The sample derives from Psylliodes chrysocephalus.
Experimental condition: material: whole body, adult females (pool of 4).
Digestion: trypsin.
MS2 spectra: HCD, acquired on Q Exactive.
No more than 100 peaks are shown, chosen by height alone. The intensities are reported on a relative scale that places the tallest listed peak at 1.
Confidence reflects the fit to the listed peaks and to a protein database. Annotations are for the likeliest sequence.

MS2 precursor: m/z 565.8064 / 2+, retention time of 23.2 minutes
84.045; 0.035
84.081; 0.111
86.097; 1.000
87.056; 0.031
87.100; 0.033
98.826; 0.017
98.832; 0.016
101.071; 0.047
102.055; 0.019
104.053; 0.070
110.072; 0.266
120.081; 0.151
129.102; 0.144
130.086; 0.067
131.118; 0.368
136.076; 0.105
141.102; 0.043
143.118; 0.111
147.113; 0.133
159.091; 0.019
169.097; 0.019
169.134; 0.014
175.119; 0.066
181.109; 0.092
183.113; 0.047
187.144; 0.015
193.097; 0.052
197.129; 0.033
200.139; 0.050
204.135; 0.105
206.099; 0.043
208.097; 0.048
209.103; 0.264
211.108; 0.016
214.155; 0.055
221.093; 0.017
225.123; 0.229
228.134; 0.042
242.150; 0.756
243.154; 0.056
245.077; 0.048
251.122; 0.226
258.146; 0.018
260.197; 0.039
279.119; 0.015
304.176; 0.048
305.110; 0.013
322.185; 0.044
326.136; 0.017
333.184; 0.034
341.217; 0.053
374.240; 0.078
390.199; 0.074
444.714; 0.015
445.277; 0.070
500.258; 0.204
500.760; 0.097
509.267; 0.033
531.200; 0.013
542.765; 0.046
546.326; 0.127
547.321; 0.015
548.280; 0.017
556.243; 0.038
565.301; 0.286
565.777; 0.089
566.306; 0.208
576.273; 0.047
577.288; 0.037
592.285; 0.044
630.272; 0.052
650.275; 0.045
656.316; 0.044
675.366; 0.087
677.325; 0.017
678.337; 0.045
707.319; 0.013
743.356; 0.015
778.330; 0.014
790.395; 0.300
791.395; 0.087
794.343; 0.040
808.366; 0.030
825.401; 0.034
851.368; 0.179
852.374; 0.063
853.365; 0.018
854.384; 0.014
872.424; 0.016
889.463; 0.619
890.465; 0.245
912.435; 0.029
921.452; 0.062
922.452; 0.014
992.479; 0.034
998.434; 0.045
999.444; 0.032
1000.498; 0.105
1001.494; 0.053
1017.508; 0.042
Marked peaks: 147.11 y1 +K, 260.20 y2 +I, 374.24 y3 +N, 445.28 y4 +A, 546.33 y5 +T, 675.37 y6 +E, 790.40 y7 +D, 889.46 y8 +V, 509.27 y9 2+ +Q, 242.15 b2 +IQ, 341.22 b3 +V, 129.10 y1-H2O, 130.09 y1-NH3, 1000.50 y9-NH3, 500.26 y9-H2O 2+, 225.12 b2-NH3, 854.38 b8-NH3, 214.16 a2, 200.14 int. QV-CO, 228.13 int. QV, 245.08 int. DE, 84.05 imm(E-H2O), 84.08 imm(K-NH3), 86.10 imm(L/I), 87.06 imm(N), 101.07 imm(Q), 102.06 imm(E), 87.10 imm(L/I) isotope, 243.15 b2 isotope, 500.76 y9-H2O 2+ isotope, 791.40 y7 isotope, 890.47 y8 isotope, 1001.49 y9-NH3 isotope
Hits:
1) IQVDETANIK (prob. 99%)
Mass error: +0.3 ppm
Share of listed intensity explained: 55%
Backbone bonds with an ion: 9 of 9
Measured neutral mass: 1129.598 Da